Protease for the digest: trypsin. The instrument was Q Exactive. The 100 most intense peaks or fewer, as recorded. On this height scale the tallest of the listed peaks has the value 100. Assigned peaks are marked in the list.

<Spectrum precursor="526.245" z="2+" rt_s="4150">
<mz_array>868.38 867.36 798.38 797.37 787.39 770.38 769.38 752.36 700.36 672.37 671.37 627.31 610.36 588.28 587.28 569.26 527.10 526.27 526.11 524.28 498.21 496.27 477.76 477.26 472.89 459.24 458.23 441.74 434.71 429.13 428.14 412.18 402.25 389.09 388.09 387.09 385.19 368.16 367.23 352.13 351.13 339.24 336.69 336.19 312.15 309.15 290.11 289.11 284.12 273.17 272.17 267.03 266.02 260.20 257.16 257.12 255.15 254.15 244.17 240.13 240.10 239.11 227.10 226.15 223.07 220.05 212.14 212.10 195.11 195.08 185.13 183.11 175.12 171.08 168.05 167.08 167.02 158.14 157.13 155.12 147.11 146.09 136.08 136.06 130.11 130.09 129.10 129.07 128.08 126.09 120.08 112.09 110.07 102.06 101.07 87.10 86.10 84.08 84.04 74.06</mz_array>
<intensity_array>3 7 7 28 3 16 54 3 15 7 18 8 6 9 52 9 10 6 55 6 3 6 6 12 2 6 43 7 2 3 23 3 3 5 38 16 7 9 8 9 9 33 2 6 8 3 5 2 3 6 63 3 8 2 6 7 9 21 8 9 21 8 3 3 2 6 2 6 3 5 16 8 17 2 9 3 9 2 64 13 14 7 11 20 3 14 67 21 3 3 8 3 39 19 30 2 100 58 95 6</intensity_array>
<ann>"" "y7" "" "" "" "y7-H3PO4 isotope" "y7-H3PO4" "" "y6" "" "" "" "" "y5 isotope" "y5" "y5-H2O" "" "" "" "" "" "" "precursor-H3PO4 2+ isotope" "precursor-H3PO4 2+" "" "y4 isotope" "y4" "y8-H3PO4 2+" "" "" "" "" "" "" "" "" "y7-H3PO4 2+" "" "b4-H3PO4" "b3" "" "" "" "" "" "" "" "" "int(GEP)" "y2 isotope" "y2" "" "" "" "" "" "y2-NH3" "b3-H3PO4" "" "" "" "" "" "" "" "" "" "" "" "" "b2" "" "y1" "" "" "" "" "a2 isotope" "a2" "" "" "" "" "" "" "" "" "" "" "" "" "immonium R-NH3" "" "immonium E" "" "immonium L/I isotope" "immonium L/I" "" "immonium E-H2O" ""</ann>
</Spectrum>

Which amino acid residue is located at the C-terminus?
R = arginine.

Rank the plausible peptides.
AIS[+79.9663]LEGEPR
Match probability: 0.99

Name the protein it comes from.
Disks large homolog 2 (Dlg2, Q63622, Rattus norvegicus), residues 412 to 420; number of other genes with the same peptide: 2.